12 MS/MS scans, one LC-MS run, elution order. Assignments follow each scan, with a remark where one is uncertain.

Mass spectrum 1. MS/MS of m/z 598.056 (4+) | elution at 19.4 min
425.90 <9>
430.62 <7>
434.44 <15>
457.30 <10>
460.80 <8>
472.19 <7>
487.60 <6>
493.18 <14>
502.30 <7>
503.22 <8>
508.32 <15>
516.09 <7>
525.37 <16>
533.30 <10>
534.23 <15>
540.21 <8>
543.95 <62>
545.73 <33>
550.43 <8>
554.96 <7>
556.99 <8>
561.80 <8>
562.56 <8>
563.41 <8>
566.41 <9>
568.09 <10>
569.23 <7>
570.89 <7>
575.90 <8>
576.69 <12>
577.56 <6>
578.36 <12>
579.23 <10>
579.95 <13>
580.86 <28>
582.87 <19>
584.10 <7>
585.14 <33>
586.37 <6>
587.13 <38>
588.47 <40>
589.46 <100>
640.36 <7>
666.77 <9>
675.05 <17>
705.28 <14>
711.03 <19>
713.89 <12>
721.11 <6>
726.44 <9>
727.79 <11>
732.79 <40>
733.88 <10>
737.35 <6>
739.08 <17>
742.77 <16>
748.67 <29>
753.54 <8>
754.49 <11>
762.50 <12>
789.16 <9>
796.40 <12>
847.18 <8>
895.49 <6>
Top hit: [Carbamidomethyl]-HGGYKPTDKHKTDLNHENLK [35%]; H[Carbamidomethyl]GGYKPTDKHKTDLNHENLK [25%]; HGGYK[Carbamidomethyl]PTDKHKTDLNHENLK [5%]
The site of the modification is ambiguous.
Labelled peaks under the best match:
503.22: y4
640.36: y5
754.49: y6
675.05: y11++
739.08: y12++
796.40: y13++
847.18: y14++
732.79: y19+++
472.19: b4
457.30: b8++
737.35: y6-NH3

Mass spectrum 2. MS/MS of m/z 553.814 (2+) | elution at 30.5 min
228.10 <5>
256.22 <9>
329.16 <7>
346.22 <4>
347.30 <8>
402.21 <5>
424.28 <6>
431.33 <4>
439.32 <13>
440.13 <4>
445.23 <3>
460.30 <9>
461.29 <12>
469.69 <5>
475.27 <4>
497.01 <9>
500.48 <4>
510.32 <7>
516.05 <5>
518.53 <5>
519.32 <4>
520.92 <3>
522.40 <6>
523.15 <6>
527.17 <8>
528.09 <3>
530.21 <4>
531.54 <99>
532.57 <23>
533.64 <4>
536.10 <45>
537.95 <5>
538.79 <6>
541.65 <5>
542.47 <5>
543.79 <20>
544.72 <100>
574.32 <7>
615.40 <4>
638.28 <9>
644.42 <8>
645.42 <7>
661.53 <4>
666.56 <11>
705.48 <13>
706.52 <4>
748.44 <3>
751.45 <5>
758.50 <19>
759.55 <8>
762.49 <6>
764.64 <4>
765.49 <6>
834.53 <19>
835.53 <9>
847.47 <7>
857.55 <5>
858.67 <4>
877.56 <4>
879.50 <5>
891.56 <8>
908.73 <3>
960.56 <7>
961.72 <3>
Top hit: SK[Carbamidomethyl]EFAQVIK [60%]
Labelled peaks:
705.48: y6
834.53: y7
402.21: b3
748.44: b6
847.47: b7
960.56: b8
256.22: b2-NH3
544.72: p-H2O++
706.52: y6 13C
835.53: y7 13C
961.72: b8 13C

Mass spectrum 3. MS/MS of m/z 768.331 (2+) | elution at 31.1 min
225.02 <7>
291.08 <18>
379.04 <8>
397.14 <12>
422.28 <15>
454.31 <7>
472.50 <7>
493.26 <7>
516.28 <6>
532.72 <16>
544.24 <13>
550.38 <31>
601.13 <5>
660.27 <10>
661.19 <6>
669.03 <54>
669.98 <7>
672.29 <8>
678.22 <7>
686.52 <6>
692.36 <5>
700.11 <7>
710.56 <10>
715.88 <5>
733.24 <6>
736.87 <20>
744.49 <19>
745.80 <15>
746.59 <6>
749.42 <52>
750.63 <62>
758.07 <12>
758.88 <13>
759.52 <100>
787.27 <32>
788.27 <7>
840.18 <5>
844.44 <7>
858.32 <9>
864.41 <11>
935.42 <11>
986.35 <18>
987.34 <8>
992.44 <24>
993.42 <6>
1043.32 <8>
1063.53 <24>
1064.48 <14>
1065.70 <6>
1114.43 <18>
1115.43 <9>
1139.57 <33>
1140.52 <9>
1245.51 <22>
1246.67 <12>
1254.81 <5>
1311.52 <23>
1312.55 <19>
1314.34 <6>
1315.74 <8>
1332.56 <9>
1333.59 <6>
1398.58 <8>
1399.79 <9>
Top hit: unknown

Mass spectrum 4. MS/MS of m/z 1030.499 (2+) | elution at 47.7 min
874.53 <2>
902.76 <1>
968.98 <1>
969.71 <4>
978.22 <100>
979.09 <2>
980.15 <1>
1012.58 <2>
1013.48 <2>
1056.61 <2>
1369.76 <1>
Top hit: [Carbamidomethyl]-C[Carbamidomethyl]IGAIAMTEPGAGSDLQGVR [20%]; C[Carbamidomethyl]IGAIAM[Carbamidomethyl]TEPGAGSDLQGVR [10%]; C[Carbamidomethyl]IGAIAMTE[Carbamidomethyl]PGAGSDLQGVR [5%]
The site of the modification is ambiguous.
Labelled peaks under the best match: nothing assigned

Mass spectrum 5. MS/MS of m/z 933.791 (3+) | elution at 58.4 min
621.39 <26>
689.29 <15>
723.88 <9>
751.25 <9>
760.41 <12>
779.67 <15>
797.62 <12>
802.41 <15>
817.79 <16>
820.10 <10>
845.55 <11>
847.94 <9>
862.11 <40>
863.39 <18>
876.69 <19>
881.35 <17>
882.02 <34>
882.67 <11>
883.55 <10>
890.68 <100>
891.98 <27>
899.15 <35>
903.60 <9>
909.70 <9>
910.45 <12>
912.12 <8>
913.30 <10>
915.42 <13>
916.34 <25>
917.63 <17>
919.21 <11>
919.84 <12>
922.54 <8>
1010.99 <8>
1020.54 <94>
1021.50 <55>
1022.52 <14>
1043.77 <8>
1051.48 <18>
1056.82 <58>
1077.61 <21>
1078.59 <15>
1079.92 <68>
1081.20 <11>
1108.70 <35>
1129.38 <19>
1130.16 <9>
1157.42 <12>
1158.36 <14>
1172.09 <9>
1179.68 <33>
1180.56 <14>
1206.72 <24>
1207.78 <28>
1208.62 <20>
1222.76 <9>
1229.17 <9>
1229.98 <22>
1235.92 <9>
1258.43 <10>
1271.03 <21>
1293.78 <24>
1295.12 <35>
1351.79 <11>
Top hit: no peptide assigned

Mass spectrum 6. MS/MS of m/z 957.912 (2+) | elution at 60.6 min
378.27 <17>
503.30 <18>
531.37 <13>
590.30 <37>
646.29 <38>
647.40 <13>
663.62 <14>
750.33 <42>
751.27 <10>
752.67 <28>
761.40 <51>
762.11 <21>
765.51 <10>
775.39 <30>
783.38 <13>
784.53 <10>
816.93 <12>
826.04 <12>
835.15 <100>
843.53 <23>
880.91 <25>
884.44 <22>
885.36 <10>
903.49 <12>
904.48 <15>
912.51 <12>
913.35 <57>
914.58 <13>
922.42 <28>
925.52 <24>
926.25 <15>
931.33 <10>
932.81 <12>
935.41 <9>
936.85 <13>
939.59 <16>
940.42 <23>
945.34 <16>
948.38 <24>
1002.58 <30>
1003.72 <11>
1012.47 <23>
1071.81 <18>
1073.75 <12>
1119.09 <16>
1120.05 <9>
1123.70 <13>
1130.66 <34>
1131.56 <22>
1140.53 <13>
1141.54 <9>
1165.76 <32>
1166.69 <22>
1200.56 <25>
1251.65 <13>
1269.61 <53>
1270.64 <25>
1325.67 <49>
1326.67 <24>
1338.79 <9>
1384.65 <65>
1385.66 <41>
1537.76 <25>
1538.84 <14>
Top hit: FVFHN[Deamidated]EQVYC[Carbamidomethyl]PDC[Carbamidomethyl]AK [99%]
Formula: C85H119N21O26S2
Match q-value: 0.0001
Labelled peaks:
378.27: y3
590.30: y5
750.33: y6
913.35: y7
1012.47: y8
1140.53: y9
1269.61: y10
1384.65: y11
761.40: y12++
835.15: y13++
884.44: y14++
531.37: b4
646.29: b5
775.39: b6
903.49: b7
1002.58: b8
1165.76: b9
1325.67: b10
1537.76: b12
503.30: a4
647.40: b5 13C
751.27: y6 13C
1003.72: b8 13C
1141.54: y9 13C
1166.69: b9 13C
1270.64: y10 13C
1326.67: b10 13C
1385.66: y11 13C
1538.84: b12 13C

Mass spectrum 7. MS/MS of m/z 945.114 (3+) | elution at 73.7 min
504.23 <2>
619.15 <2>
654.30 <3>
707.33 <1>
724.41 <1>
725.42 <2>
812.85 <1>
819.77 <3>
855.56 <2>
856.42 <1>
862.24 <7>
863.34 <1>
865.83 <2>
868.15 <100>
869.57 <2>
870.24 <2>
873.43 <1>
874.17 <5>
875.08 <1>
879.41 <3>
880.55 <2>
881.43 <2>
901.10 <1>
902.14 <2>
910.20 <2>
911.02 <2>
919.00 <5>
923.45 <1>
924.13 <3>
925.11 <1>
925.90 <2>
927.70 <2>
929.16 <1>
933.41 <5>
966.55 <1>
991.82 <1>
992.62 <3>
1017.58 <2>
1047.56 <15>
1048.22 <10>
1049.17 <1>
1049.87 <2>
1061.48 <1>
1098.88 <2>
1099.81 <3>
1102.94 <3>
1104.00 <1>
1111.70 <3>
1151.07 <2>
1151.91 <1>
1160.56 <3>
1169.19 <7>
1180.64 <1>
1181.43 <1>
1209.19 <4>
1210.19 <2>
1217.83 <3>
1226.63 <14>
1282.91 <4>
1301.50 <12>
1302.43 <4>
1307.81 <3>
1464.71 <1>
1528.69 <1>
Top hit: EAALN[Ammonia-loss]NQPM[Oxidation]QVMAEPSNEPAPALFHK [10%]; EAALNN[Ammonia-loss]QPM[Oxidation]QVMAEPSNEPAPALFHK [10%]; EAALNNQ[Ammonia-loss]PM[Oxidation]QVMAEPSNEPAPALFHK [10%]; EAALN[Ammonia-loss]NQP[Oxidation]MQVMAEPSNEPAPALFHK [5%]
The site of the modification is ambiguous.
Labelled peaks under the best match:
1307.81: y12
654.30: y12++
819.77: y15++
933.41: y17++
992.62: y9-NH3

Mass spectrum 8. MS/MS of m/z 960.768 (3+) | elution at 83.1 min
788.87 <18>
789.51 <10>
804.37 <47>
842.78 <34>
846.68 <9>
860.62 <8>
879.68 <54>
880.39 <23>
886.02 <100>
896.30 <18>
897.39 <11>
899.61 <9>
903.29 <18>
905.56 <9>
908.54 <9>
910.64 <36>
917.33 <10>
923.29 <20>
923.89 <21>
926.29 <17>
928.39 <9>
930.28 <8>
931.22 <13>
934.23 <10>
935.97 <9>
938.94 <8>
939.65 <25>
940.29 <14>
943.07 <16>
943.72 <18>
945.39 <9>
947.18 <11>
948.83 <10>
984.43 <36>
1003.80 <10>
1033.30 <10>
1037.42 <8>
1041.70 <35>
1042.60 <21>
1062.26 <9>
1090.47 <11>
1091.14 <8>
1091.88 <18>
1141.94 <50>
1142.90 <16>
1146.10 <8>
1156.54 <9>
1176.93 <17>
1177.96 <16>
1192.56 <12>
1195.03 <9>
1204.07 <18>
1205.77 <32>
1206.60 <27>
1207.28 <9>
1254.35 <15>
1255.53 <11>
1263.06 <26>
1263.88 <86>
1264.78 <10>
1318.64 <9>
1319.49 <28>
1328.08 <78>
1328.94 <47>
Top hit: LLENGATVDFQ[Deamidated]DRLDC[Carbamidomethyl]TAMHWAC[Carbamidomethyl]R [55%]; LLEN[Deamidated]GATVDFQDRLDC[Carbamidomethyl]TAMHWAC[Carbamidomethyl]R [20%]; LLENGATVDFQDR[Deamidated]LDC[Carbamidomethyl]TAMHWAC[Carbamidomethyl]R [20%]
The site of the modification is ambiguous.
Labelled peaks under the best match:
931.22: y7
1192.56: y9
788.87: y12++
846.68: y13++
910.64: y14++
984.43: y15++
1041.70: y16++
1141.94: y18++
804.37: y20+++
1263.06: y21++
842.78: y21+++

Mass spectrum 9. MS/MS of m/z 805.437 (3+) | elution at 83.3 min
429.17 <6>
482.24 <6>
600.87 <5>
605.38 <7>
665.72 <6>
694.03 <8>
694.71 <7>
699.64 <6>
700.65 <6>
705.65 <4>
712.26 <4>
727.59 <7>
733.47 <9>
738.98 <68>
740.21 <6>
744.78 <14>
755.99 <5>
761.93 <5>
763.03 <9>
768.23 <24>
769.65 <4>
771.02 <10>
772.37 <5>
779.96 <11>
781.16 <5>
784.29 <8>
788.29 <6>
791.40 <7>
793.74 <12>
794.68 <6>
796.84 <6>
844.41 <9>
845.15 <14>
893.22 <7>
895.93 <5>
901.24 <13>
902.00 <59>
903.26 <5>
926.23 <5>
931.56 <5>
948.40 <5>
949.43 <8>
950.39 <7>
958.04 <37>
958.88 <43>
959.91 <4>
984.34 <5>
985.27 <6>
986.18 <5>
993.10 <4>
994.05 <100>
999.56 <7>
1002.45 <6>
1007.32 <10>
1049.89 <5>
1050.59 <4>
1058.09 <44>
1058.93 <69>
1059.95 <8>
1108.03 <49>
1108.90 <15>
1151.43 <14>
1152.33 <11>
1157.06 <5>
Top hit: LSVEALNSLTGEFKGK[Carbamidomethyl]YYPLK [30%]; LSVEALNSLTGEFK[Carbamidomethyl]GKYYPLK [25%]; LSVEALNSLTGEFKGKYYPLK[Carbamidomethyl] [5%]; LSVEALNSLTGE[Carbamidomethyl]FKGKYYPLK [5%]
The site of the modification is ambiguous.
Labelled peaks under the best match:
694.03: y11++
744.78: y12++
844.41: y14++
901.24: y15++
958.04: y16++
1058.09: y18++
1108.03: y19++
738.98: y19+++
1151.43: y20++
429.17: b4
727.59: b7
482.24: b5-H2O

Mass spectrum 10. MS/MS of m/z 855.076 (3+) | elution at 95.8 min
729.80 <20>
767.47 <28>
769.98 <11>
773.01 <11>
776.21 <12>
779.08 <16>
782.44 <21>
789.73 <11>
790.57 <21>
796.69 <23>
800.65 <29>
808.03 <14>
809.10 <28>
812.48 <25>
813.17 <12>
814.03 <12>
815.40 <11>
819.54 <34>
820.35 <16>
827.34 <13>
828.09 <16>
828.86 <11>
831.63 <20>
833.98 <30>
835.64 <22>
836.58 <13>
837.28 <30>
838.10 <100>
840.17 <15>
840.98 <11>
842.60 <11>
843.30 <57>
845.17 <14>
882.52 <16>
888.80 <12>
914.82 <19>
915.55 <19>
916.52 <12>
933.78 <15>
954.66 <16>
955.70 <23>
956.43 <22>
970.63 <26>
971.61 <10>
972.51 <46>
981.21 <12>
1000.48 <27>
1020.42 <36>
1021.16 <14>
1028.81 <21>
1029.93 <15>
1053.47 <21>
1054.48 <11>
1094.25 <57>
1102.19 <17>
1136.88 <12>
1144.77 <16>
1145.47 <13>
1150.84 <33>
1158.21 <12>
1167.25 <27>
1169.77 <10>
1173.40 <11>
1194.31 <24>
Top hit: no confident match

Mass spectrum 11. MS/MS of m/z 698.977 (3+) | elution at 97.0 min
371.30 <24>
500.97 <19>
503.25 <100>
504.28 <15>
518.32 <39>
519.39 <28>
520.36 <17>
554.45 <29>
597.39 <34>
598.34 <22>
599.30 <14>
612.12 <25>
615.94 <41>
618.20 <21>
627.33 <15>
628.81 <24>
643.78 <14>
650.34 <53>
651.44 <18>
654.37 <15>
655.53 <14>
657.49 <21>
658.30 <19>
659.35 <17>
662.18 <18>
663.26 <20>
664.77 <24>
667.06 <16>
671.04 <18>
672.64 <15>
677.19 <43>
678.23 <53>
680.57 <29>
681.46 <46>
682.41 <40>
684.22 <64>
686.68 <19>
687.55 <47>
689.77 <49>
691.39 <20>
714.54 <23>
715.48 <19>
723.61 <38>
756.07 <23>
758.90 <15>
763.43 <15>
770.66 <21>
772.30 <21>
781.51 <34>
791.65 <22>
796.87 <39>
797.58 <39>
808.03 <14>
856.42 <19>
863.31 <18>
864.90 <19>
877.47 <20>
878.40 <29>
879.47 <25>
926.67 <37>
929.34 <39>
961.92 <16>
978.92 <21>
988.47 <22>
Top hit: [Carbamyl]-EAPFTHFDPSC[Carbamidomethyl]LFPAC[Carbamidomethyl]R [85%]
Formula: C93H131N25O27S2
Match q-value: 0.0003
Labelled peaks:
503.25: y4
650.34: y5
763.43: y6
554.45: y9++
926.67: y15++
961.92: y16++
988.47: b8
667.06: b11++
723.61: b12++
796.87: b13++
612.12: y10++ or y15-H2O+++
504.28: y4 13C
651.44: y5 13C

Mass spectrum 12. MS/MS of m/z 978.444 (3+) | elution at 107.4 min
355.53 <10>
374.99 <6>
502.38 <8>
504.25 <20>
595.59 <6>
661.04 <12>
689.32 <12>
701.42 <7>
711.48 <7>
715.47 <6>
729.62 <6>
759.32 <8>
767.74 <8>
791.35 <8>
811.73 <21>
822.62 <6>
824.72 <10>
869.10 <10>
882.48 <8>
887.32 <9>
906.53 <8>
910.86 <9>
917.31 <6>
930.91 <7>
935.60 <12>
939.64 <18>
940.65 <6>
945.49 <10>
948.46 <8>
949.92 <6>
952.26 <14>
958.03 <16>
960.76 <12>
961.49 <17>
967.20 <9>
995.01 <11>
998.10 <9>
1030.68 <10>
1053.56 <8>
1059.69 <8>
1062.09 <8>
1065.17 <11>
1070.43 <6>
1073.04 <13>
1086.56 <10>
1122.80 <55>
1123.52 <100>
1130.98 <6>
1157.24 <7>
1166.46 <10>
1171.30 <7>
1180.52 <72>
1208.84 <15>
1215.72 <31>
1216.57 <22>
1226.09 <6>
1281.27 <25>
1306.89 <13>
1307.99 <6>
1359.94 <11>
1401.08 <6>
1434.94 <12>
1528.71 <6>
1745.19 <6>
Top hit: unknown

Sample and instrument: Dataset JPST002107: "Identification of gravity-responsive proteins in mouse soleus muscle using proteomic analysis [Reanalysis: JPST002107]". Taxon: Mus musculus. Experimental condition: strain: C57BL/6J; material: soleus muscle; treatment: hypergravity. Cleavage enzyme: trypsin. MS used: LTQ Orbitrap Elite. Expect fragment mass errors of up to 0.5 m/z.